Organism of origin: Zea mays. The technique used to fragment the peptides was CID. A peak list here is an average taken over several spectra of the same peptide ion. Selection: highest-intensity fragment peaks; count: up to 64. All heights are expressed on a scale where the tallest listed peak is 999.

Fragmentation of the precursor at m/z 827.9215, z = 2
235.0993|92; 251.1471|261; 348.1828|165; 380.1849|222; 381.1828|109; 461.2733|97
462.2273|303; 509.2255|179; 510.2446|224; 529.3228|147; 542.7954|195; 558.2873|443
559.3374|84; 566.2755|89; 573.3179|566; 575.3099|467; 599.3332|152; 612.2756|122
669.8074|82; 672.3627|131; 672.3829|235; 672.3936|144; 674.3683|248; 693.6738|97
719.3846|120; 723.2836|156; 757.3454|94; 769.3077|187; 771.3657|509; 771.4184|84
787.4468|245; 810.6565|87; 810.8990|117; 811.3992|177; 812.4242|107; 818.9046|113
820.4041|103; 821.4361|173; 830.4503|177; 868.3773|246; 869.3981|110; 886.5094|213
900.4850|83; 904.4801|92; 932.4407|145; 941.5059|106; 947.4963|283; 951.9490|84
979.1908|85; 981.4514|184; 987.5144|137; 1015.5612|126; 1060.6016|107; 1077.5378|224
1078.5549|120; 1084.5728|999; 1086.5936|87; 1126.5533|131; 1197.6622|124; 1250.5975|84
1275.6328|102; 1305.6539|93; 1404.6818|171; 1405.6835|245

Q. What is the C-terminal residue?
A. Lysine, K.

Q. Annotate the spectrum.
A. [(251.15, "b2"), (380.18, "b3"), (381.18, "b3 13C"), (509.23, "b4"), (559.34, "y5"), (669.81, "b11++"), (674.37, "y6"), (769.31, "b6"), (771.37, "y13++"), (787.45, "y7"), (818.90, "p-H2O++"), (868.38, "b7"), (886.51, "y8"), (981.45, "b8"), (1015.56, "y9"), (1275.63, "y11"), (1404.68, "y12"), (1405.68, "y12 13C")]

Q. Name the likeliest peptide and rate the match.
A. LHEEMEVLDELLGK [0.99]

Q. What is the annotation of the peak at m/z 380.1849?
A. m/z 380.1849 is due to b3, that is, the first 3 residues (LHE), charge 1+.

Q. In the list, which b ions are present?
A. b2, b3, b4, b6, b7, b8 and b11.